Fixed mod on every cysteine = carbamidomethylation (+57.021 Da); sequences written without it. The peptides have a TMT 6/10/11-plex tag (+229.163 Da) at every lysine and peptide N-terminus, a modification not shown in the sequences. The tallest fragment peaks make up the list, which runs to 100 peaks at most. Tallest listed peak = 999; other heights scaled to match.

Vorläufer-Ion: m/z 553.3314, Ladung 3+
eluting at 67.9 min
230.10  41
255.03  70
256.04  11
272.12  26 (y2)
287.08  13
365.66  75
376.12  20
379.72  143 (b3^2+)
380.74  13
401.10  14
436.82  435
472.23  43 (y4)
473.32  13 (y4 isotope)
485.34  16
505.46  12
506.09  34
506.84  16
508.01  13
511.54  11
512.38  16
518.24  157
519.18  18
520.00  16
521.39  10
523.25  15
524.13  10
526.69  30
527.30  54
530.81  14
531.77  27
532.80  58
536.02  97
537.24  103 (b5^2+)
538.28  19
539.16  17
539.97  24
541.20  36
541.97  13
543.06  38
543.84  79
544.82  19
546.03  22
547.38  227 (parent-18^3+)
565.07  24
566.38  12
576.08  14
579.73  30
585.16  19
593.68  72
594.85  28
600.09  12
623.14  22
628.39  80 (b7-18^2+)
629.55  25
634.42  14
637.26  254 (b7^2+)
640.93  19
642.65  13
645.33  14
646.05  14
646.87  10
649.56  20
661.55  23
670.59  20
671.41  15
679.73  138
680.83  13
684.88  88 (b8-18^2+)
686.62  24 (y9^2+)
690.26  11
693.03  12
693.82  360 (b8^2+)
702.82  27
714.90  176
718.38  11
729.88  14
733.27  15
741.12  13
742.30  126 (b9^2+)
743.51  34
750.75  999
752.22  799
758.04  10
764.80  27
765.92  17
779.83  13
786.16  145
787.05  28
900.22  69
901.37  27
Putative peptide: GNKPW[Dioxidation]ISLPR (85%)
Elemental formula: C70[13C]8H126N18[15N]2O19 | Calculated mass: 1656.9717 Da | Intensity explained: 24% | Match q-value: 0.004 | Precursor neutral mass: 1656.972 Da | Order taken from the database: N2-K3, P4-W5

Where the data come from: This one is from Mus musculus. Cleavage enzyme: trypsin. The experiment used CID for fragmentation. Expect fragment mass errors of up to 0.5 m/z.